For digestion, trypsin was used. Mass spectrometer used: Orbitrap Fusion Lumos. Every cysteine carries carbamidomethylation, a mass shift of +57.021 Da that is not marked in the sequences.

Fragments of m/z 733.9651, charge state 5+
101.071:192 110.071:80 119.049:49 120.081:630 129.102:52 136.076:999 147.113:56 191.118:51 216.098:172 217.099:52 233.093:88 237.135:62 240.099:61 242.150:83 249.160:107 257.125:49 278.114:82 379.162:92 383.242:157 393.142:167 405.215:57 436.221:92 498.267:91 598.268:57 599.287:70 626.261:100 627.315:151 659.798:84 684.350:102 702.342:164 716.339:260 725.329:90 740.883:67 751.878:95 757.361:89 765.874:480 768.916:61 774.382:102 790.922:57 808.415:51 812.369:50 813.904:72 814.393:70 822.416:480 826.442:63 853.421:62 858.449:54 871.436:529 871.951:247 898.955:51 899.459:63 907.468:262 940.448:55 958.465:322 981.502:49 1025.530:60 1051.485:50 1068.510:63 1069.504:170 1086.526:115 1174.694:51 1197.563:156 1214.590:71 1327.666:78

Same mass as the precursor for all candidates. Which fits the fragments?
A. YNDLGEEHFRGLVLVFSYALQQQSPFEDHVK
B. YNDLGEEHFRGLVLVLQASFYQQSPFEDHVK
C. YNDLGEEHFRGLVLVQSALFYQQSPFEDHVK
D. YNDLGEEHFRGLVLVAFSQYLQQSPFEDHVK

Choose D, YNDLGEEHFRGLVLVAFSQYLQQSPFEDHVK. The counts of b and y ions that match are 17 for A, 17 for B, 18 for C and 20 for D.

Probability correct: 99%
Assigned peaks: 101.071 Q immonium | 110.071 H immonium | 120.081 F immonium | 129.102 y1-H2O | 136.076 Y immonium | 147.113 y1 | 216.098 SQ internal | 217.099 SQ internal iso1 | 237.135 HV internal | 242.150 LQ internal | 257.125 QQ internal | 278.114 b2 | 379.162 SQY internal | 383.242 y3 | 393.142 b3 | 405.215 QYL internal | 436.221 y7^2 | 498.267 y4 | 599.287 y10-NH3^2 | 626.261 PFEDH internal | 627.315 y5 | 659.798 b11^2 | 716.339 b12^2 | 725.329 PFEDHV internal | 757.361 y6-NH3 | 765.874 b13^2 | 774.382 y6 | 813.904 b14-NH3^2 | 822.416 b14^2 | 853.421 y14^2 | 871.436 y7 | 871.951 b15^2 | 898.955 b16-NH3^2 | 899.459 b16-NH3^2 iso1 | 907.468 b16^2 | 940.448 y8-H2O | 958.465 y8 | 1068.510 y9-H2O | 1069.504 y9-NH3 | 1086.526 y9 | 1197.563 y10-NH3 | 1214.590 y10 | 1327.666 y11